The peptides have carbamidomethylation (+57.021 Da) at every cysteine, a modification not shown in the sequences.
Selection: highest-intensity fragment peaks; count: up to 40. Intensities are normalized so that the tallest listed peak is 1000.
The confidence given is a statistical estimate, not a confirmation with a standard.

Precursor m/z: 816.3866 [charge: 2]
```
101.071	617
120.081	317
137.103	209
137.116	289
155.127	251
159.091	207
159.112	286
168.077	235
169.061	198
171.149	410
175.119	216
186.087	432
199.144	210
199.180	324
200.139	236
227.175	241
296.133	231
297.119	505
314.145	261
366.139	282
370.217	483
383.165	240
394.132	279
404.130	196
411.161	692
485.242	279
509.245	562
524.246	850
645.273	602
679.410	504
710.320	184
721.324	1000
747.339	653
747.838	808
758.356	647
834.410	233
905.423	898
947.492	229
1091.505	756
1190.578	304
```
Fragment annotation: 155.127 y(1) +K(+8) | 370.217 y(3) +SQ | 485.242 y(4) +D | 645.273 y(5) +C | 758.356 y(6) +L | 905.423 y(7) +F | 1091.505 y(8) +W | 186.087 b(2) +QG | 314.145 b(3) +Q | 137.116 y(1)-H2O | 168.077 b(2)-H2O | 169.061 b(2)-NH3 | 296.133 b(3)-H2O | 297.119 b(3)-NH3 | 411.161 b(4)-NH3 | 524.246 b(5)-NH3 | 710.320 b(6)-NH3 | 101.071 a(1) | 120.081 Imm-F | 159.091 Imm-W
Sequence: QGQNLWFLCDSQK(+8)
P(correct): 99%
Other possibilities: none
PTMs: a heavy SILAC label on K13
Formula: C65[13C]6H106N18[15N]2O22S
Theoretical neutral mass: 1630.7653 Da
Precursor error: -4.1 ppm
Matched intensity: 55%
Cleavages seen: 9 of 12
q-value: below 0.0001
Species: Homo sapiens
Observed mass: 1630.759 Da
Order not fixed by the main ion series: Q1-G2, N4-L5, S11-Q12

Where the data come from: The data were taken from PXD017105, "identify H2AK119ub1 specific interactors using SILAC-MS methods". The sample derives from Homo sapiens. Experimental condition: strain: HEK293T; material: nuclear extract pull-down; extract: mononucleosome pull-down, in-gel digest; bait: H2AK119ub1 mononucleosome and unmodified H2A mononucleosome mixed. The proteins were cleaved with trypsin. Note that the data were acquired on Q Exactive with HCD fragmentation.